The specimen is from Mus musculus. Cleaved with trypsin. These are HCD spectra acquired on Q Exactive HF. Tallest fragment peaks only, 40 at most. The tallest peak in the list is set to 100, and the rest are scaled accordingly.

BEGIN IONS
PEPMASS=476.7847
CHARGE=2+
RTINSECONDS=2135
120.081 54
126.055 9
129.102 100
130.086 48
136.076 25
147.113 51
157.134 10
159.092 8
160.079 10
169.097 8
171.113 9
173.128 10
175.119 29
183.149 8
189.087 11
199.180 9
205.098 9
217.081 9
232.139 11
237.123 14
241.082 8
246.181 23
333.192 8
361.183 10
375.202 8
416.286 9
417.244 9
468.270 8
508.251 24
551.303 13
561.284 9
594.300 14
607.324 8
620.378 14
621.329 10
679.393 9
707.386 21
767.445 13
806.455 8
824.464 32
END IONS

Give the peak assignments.
| m/z | ion |
|---|---|
| 147.113 | y1 |
| 246.181 | y2 |
| 416.286 | y4 |
| 620.378 | y6 |
| 767.445 | y7 |
| 824.464 | y8 |
| 333.192 | b3 |
| 594.300 | b6 |
| 707.386 | b7 |
| 806.455 | b8 |
| 129.102 | y1-H2O |
| 130.086 | y1-NH3 |
| 169.097 | b2-NH3 |
| 679.393 | a7 |
| 468.270 | precursor-NH3 2+ |
| 171.113 | internal GL |
| 205.098 | internal GF |
| 375.202 | internal GFGL |
| 120.081 | imm(F) |

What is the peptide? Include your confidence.
KGFGFGLVK
Reliability: near certain
Other candidates: n/a